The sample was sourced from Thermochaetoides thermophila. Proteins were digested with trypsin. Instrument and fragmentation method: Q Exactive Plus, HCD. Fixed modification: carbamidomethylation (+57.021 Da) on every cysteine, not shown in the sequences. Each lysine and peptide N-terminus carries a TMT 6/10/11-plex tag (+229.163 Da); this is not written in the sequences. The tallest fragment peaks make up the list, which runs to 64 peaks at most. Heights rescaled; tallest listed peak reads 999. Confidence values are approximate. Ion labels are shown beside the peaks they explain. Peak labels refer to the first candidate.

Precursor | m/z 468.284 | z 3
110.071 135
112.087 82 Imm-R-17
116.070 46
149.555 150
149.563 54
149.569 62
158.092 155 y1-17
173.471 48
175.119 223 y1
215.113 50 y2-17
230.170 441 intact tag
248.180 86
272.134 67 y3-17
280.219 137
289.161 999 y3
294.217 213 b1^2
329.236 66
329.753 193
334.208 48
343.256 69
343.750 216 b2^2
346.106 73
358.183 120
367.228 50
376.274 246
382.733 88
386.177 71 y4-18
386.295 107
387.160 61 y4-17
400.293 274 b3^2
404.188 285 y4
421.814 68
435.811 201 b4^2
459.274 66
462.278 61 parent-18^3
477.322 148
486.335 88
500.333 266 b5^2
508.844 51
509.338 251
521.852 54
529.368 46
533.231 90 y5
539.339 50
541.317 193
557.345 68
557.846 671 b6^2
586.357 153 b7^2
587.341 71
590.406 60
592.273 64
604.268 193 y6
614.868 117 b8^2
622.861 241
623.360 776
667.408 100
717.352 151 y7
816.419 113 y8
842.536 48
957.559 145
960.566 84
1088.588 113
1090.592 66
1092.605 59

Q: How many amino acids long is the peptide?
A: The peptide is 9 residues long.

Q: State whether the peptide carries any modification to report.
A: Yes, report deamidation on N6.

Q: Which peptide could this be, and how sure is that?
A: KVLAEN[Deamidated]GGR (0.99)

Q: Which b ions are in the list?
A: b1, b2, b3, b4, b5, b6, b7 and b8.

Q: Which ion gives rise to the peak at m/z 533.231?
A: It is y5 at m/z 533.231: the last 5 residues (ENGGR), charge 1+.

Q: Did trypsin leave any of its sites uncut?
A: 1: after K1.

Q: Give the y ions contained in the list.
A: y1, y3, y4, y5, y6, y7 and y8.